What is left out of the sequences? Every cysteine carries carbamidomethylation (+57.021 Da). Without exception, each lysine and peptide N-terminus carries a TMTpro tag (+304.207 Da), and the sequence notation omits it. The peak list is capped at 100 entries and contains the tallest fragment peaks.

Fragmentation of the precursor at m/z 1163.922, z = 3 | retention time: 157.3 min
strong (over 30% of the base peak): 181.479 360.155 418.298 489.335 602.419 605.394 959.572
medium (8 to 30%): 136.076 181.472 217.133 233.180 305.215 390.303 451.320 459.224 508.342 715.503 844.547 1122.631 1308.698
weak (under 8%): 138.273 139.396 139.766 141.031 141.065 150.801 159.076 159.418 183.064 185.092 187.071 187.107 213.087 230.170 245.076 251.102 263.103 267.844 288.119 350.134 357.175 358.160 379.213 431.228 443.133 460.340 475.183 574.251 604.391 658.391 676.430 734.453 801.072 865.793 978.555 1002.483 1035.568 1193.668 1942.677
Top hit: LAILEDYADPFDVQETGEGSGGTSGAPGK, probability 99%
Modifications: only the fixed ones | Theoretical neutral mass: 3488.7444 Da | Cleavages seen: 15 of 28 | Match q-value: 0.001 | Species: Mus musculus | Neutral mass: 3488.744 Da
Peak annotations:
y3	605.394
b2	489.335
b3	602.419
b1	418.298
internal-DPF	360.155
b6	959.572
b9	1308.698
b4	715.503
y1	451.320
cleaved tag	305.215
immonium Y	136.076
a1	390.303
b5	844.547
y2	508.342
b7	1122.631
internal-PFDV	459.224
internal-DPFD	475.183
y4	676.430
y8	978.555
internal-DP	213.087
internal-DYA	350.134
internal-LED	358.160
b8	1193.668
internal-AD	187.071
y9	1035.568
internal-ETG	288.119
internal-ED	245.076
internal-VQE	357.175
internal-FD	263.103
internal-TG	159.076
internal-DP-CO	185.092
internal-TG-H2O	141.065

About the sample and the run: Species in the dataset: Homo sapiens and Mus musculus. Recorded for this sample: run type: fraction series; material: hippocampus; tmt channels: wild type and Crbn knockout mice (4 each); fraction: 4. Digestion: trypsin. The mass spectrometer used was Orbitrap Eclipse, with HCD as the fragmentation method.